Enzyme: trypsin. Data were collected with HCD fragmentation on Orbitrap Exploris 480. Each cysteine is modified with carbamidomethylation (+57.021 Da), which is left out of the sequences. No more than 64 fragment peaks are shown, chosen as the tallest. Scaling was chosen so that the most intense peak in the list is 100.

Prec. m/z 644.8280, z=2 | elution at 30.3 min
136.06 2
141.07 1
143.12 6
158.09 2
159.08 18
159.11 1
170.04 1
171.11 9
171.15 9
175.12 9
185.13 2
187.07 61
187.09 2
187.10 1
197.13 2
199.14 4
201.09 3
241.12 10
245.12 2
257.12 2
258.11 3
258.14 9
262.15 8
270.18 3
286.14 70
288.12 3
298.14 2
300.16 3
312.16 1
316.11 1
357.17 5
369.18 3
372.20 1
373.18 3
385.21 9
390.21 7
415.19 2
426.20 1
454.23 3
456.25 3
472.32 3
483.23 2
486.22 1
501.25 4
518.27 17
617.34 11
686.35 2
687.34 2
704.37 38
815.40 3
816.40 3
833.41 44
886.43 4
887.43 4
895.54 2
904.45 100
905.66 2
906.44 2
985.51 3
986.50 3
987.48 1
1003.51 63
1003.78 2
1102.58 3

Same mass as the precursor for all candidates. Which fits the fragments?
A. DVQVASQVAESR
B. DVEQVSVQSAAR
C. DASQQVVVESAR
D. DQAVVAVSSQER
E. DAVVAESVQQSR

Which one? E, DAVVAESVQQSR.

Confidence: 0.99
Fragment annotation:
ion	m/z
internal AV-CO	143.12
y1-NH3	158.09
a2	159.08
internal AV	171.11
internal VV-CO	171.15
y1	175.12
b2	187.07
internal VV	199.14
internal AE	201.09
y2-NH3	245.12
internal QQ	257.12
a3	258.14
y2	262.15
internal AVV	270.18
b3	286.14
internal AES	288.12
internal VAE	300.16
y3-H2O	372.20
y3-NH3	373.18
b4	385.21
y3	390.21
b5	456.25
y4-NH3	501.25
y4	518.27
y5	617.34
y6-NH3	687.34
y6	704.37
y7-H2O	815.40
y7	833.41
y8-H2O	886.43
y8-H2O isotope	887.43
y8	904.45
y9-H2O	985.51
y9-NH3	986.50
y9	1003.51
y10	1102.58